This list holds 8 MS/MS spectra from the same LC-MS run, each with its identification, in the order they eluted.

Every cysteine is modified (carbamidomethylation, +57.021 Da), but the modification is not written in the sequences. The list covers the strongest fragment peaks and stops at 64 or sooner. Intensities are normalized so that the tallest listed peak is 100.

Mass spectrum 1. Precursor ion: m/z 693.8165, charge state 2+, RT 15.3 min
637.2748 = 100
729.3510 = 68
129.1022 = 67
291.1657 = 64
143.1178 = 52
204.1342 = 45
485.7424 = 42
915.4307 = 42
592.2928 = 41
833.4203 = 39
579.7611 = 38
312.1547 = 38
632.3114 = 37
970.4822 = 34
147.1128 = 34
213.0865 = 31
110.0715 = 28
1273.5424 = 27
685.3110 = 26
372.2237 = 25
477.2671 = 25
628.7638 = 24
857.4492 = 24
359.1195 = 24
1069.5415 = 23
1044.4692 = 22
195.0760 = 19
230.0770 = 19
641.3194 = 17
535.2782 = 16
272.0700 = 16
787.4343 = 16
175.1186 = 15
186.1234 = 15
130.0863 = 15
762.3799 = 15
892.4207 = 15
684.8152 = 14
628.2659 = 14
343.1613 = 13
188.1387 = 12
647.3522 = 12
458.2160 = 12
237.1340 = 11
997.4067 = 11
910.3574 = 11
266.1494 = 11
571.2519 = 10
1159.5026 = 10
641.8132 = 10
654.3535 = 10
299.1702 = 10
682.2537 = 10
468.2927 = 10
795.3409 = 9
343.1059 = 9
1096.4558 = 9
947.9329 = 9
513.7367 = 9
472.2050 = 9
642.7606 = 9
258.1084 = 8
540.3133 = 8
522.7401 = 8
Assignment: IN[+0.9840]NEWHDSVSGK - probable
Backbone bonds with an ion: 11 of 11 | Taxon: Homo sapiens | Stretches of unproven order: none
Ions assigned: 110.0715 is Imm-H | 129.1022 is y1-H2O | 130.0863 is y1-NH3 | 147.1128 is y1 | 186.1234 is y2-H2O | 204.1342 is y2 | 230.0770 is internal N[+0.9840]N | 291.1657 is y3 | 343.1613 is b3 | 359.1195 is internal N[+0.9840]NE | 372.2237 is y4-H2O | 458.2160 is y8++ | 472.2050 is b4 | 477.2671 is y5 | 513.7367 is y9-H2O++ | 522.7401 is y9++ | 571.2519 is y10-NH3++ | 579.7611 is y10++ | 592.2928 is y6 | 628.2659 is y11-H2O++ | 628.7638 is y11-NH3++ | 637.2748 is y11++ | 684.8152 is prec-H2O++ | 729.3510 is y7 | 795.3409 is b6 | 915.4307 is y8 | 997.4067 is b8 | 1044.4692 is y9 | 1273.5424 is y11

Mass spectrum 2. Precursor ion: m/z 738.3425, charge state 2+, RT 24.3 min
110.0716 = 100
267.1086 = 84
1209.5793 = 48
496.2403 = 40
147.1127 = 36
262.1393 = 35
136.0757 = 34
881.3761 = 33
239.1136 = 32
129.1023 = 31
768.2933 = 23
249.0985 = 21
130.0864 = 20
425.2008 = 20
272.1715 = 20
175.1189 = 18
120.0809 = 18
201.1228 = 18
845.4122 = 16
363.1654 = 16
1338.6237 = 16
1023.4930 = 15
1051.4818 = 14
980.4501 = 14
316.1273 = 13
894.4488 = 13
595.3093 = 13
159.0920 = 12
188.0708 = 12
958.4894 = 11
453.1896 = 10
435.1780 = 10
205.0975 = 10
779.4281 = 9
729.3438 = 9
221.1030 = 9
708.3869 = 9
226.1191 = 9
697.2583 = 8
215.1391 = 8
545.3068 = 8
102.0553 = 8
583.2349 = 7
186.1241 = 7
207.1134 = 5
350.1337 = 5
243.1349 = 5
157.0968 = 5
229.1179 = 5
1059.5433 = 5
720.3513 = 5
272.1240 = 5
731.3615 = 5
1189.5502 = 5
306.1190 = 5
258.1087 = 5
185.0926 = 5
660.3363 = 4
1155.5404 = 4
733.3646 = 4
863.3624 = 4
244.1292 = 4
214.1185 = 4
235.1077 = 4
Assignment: HEWEDALVAYDK - secure
Backbone bonds with an ion: 11 of 11 | Taxon: Homo sapiens | Stretches of unproven order: none
Ions assigned: 102.0553 is Imm-E | 110.0716 is Imm-H | 129.1023 is y1-H2O | 130.0864 is y1-NH3 | 136.0757 is Imm-Y | 147.1127 is y1 | 159.0920 is Imm-W | 207.1134 is internal AY-CO | 235.1077 is internal AY | 239.1136 is a2 | 244.1292 is y2-H2O | 249.0985 is b2-H2O | 262.1393 is y2 | 267.1086 is b2 | 316.1273 is internal EW | 350.1337 is internal AYD | 425.2008 is y3 | 435.1780 is b3-H2O | 453.1896 is b3 | 496.2403 is y4 | 595.3093 is y5 | 697.2583 is b5 | 708.3869 is y6 | 729.3438 is prec-H2O++ | 768.2933 is b6 | 779.4281 is y7 | 863.3624 is b7-H2O | 881.3761 is b7 | 894.4488 is y8 | 980.4501 is b8 | 1023.4930 is y9 | 1051.4818 is b9 | 1209.5793 is y10 | 1338.6237 is y11

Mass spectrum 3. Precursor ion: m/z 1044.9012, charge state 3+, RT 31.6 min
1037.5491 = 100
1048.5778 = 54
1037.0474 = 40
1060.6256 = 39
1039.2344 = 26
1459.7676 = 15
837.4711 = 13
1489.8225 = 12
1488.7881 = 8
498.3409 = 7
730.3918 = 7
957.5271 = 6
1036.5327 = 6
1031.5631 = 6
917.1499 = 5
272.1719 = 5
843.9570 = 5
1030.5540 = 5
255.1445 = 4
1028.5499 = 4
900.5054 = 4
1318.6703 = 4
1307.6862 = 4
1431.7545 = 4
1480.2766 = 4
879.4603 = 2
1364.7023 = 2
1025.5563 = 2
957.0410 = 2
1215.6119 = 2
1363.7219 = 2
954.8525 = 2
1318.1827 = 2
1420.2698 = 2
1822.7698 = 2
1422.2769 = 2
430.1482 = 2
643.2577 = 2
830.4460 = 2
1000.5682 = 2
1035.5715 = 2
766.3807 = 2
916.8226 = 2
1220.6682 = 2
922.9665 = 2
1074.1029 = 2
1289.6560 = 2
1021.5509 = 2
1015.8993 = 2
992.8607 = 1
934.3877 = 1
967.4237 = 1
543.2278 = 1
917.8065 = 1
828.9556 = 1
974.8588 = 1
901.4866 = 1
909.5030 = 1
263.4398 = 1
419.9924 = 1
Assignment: RHILAILQDCPSLRPPIDHLCELLPR - probable
Backbone bonds with an ion: 10 of 25 | Taxon: Homo sapiens | Stretches of unproven order: L4-D9, P11-R14, P15-D18, L20-E22, P25-R26
Ions assigned: 255.1445 is y2-NH3 | 272.1719 is y2 | 498.3409 is y4 | 730.3918 is y12++ | 828.9556 is b14-NH3++ | 837.4711 is b14++ | 900.5054 is y7 | 957.0410 is y16++ | 1037.0474 is y17++ | 1037.5491 is y8 | 1039.2344 is prec-NH3+++ | 1048.5778 is b18++ | 1060.6256 is b9 | 1220.6682 is b10 | 1318.1827 is b22++ | 1363.7219 is y23++ | 1420.2698 is y24++ | 1422.2769 is b24-H2O++ | 1459.7676 is y12 | 1480.2766 is y25-NH3++ | 1488.7881 is y25++

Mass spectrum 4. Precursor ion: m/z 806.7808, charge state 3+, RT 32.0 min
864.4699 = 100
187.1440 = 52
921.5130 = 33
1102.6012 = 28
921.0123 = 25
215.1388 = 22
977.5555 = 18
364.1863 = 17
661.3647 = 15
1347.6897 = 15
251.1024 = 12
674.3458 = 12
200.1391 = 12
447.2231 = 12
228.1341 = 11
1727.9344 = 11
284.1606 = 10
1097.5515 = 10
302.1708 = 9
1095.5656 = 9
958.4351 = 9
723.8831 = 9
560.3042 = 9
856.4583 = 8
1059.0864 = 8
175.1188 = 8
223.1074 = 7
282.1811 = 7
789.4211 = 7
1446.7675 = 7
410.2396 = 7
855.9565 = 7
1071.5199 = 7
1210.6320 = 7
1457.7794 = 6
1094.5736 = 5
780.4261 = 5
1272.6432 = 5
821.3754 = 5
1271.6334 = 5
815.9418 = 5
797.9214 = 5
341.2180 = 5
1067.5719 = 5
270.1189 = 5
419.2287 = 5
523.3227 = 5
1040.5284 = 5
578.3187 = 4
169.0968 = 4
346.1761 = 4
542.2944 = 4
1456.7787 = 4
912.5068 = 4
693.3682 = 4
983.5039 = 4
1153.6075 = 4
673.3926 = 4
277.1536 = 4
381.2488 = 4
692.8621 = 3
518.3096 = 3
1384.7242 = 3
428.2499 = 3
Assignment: TLSYLLPAIVHINHQPFLERG - secure
Backbone bonds with an ion: 12 of 20 | Taxon: Homo sapiens | Stretches of unproven order: T1-L2, H14-G21
Ions assigned: 169.0968 is internal PA | 187.1440 is a2 | 200.1391 is internal IN-CO | 215.1388 is b2 | 223.1074 is internal SY-CO | 228.1341 is internal IN | 251.1024 is internal SY | 277.1536 is internal YL | 282.1811 is internal LPA | 284.1606 is b3-H2O | 302.1708 is b3 | 346.1761 is internal LSY-H2O | 364.1863 is internal LSY | 381.2488 is internal PAIV | 447.2231 is b4-H2O | 518.3096 is internal PAIVH | 560.3042 is b5-H2O | 578.3187 is b5 | 673.3926 is b6-H2O | 674.3458 is y11++ | 723.8831 is y12++ | 780.4261 is y13++ | 815.9418 is y14++ | 855.9565 is y15-NH3++ | 856.4583 is y15-NH3++ isotope | 864.4699 is y15++ | 912.5068 is y16-NH3++ | 921.0123 is y16++ | 921.5130 is y16++ isotope | 977.5555 is y17++ | 983.5039 is y8 | 1059.0864 is y18++ | 1097.5515 is y9 | 1102.6012 is y19++ | 1210.6320 is y10 | 1347.6897 is y11 | 1446.7675 is y12 | 1727.9344 is y15

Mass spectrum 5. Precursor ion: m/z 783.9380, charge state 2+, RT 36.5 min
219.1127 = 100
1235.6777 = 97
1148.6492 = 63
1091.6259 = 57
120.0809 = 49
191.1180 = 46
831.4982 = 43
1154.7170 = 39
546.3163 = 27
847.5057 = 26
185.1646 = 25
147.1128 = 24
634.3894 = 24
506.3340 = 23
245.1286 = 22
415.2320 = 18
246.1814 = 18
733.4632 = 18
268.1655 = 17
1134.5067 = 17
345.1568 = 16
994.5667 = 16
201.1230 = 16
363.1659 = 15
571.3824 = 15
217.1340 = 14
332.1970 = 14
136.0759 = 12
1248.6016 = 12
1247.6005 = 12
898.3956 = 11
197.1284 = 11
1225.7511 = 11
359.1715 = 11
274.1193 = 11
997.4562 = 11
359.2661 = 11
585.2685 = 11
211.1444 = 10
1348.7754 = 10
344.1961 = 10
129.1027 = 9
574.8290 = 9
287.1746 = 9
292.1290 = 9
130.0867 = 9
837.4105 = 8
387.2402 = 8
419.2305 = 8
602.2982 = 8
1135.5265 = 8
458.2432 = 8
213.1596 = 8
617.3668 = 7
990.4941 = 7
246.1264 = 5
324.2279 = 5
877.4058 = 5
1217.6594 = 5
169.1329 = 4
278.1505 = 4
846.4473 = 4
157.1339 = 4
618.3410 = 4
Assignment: FAISGPFNVQFLVK - secure
Backbone bonds with an ion: 12 of 13 | Taxon: Homo sapiens | Stretches of unproven order: F1-A2
Ions assigned: 120.0809 is Imm-F | 129.1027 is y1-H2O | 130.0867 is y1-NH3 | 147.1128 is y1 | 185.1646 is internal LV-CO | 191.1180 is a2 | 201.1230 is internal IS | 213.1596 is internal LV | 217.1340 is internal PF-CO | 219.1127 is b2 | 245.1286 is internal PF | 246.1814 is y2 | 332.1970 is b3 | 359.1715 is internal PFN | 359.2661 is y3 | 419.2305 is b4 | 458.2432 is b5-H2O | 506.3340 is y4 | 546.3163 is y9++ | 574.8290 is y10++ | 617.3668 is y5-NH3 | 618.3410 is y11++ | 634.3894 is y5 | 733.4632 is y6 | 847.5057 is y7 | 994.5667 is y8 | 1091.6259 is y9 | 1148.6492 is y10 | 1217.6594 is y11-H2O | 1235.6777 is y11 | 1348.7754 is y12

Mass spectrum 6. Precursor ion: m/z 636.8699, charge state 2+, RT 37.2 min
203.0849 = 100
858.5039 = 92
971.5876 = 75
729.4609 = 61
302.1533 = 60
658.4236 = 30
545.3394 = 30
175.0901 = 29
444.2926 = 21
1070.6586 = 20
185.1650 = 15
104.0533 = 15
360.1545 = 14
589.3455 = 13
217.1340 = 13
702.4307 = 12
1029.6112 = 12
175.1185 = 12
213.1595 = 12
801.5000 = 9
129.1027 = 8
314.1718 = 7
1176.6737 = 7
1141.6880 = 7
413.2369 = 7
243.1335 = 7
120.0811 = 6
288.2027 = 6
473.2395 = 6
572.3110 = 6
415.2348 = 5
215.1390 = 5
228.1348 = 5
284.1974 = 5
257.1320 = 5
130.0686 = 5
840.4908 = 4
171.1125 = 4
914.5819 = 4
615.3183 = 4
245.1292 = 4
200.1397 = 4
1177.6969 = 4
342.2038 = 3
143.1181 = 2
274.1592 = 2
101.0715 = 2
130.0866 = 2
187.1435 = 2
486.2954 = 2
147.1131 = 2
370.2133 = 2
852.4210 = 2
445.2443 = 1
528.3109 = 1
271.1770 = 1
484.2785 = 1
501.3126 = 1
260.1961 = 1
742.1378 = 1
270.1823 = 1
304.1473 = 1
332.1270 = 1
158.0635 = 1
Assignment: MAVLEALTGVLR - secure
Backbone bonds with an ion: 10 of 11 | Taxon: Homo sapiens | Stretches of unproven order: G9-V10
Ions assigned: 104.0533 is Imm-M | 143.1181 is internal AV-CO | 171.1125 is internal AV | 175.0901 is a2 | 175.1185 is y1 | 185.1650 is internal VL-CO | 187.1435 is internal LT-CO | 203.0849 is b2 | 213.1595 is internal VL | 215.1390 is internal LT | 243.1335 is internal LE | 270.1823 is internal GVL | 271.1770 is y2-NH3 | 274.1592 is a3 | 284.1974 is internal AVL | 288.2027 is y2 | 302.1533 is b3 | 314.1718 is internal LEA | 342.2038 is internal VLE | 413.2369 is internal AVLE | 415.2348 is b4 | 444.2926 is y4 | 486.2954 is y9++ | 528.3109 is y5-NH3 | 545.3394 is y5 | 615.3183 is b6 | 658.4236 is y6 | 729.4609 is y7 | 840.4908 is y8-H2O | 858.5039 is y8 | 971.5876 is y9 | 1070.6586 is y10 | 1141.6880 is y11

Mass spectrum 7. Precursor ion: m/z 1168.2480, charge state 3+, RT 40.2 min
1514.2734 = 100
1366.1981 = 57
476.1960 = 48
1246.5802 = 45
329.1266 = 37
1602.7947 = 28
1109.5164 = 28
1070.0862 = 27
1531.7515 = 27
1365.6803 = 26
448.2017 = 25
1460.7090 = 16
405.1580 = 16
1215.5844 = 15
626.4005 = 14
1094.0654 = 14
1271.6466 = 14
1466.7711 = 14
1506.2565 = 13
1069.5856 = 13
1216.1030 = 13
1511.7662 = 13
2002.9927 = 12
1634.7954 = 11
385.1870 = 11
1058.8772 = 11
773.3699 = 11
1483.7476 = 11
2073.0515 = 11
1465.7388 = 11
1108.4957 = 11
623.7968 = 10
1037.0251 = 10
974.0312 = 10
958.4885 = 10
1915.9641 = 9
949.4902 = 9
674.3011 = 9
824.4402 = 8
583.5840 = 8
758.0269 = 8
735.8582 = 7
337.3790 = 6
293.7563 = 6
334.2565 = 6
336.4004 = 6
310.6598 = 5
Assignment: APCFPTVTSLQDLASGAALAATIHCYCPQLLR - probable
Backbone bonds with an ion: 14 of 31 | Taxon: Homo sapiens | Stretches of unproven order: A1-C3, T8-S9, L10-L13, A14-L19, T22-I23, Y26-C27, P28-R32
Ions assigned: 329.1266 is b3 | 405.1580 is internal PCF | 448.2017 is a4 | 476.1960 is b4 | 623.7968 is y9++ | 626.4005 is y5 | 674.3011 is b6 | 773.3699 is b7 | 949.4902 is y7 | 1037.0251 is y19++ | 1058.8772 is y29+++ | 1109.5164 is y8 | 1246.5802 is y9 | 1271.6466 is y23++ | 1365.6803 is y25++ | 1460.7090 is y11 | 1465.7388 is y27++ | 1483.7476 is b14-H2O | 1514.2734 is y28++ | 1531.7515 is y12 | 1602.7947 is y13 | 2073.0515 is y19

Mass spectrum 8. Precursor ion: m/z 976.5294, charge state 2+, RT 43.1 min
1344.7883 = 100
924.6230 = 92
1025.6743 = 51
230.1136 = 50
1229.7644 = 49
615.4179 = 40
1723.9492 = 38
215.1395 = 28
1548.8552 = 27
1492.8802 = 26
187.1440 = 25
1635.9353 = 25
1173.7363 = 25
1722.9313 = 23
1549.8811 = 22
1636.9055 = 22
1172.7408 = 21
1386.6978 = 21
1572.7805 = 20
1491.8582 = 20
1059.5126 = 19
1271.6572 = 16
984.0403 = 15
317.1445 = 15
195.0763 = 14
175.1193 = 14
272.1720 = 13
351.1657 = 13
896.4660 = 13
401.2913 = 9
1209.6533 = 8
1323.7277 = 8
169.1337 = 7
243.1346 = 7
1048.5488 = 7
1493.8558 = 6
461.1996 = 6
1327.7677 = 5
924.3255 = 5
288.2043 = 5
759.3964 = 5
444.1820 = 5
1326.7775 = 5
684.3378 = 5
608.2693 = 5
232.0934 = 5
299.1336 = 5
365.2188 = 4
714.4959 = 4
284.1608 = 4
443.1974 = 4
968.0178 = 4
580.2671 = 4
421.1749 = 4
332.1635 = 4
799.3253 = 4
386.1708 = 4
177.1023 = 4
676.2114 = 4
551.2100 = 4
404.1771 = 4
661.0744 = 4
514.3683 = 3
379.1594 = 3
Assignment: TQSSGFN[+0.9840]GFTPLVTLLLR - secure
Backbone bonds with an ion: 15 of 17 | Taxon: Homo sapiens | Stretches of unproven order: T1-Q2, P11-L12
Ions assigned: 175.1193 is y1 | 187.1440 is internal TL-CO | 215.1395 is internal TL | 230.1136 is b2 | 232.0934 is internal SSG | 288.2043 is y2 | 299.1336 is b3-H2O | 317.1445 is b3 | 379.1594 is internal SSGF | 386.1708 is b4-H2O | 401.2913 is y3 | 404.1771 is b4 | 421.1749 is internal N[+0.9840]GFT | 461.1996 is b5 | 514.3683 is y4 | 608.2693 is b6 | 615.4179 is y5 | 714.4959 is y6 | 924.6230 is y8 | 968.0178 is prec-NH3++ | 1025.6743 is y9 | 1172.7408 is y10 | 1173.7363 is y10 isotope | 1229.7644 is y11 | 1326.7775 is y12-H2O | 1327.7677 is y12-NH3 | 1344.7883 is y12 | 1491.8582 is y13 | 1722.9313 is y16 | 1723.9492 is y16 isotope

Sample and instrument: The sample was taken from Homo sapiens. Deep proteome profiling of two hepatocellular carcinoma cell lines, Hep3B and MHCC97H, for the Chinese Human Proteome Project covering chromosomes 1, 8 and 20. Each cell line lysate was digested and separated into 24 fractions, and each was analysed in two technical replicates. Recorded for this sample: run type: fraction series; strain: Hep3B; material: cells; health: hepatocellular carcinoma; method: Q Exactive, data-dependent LC-MS/MS; fraction: fraction 21. Ions fragmented via HCD.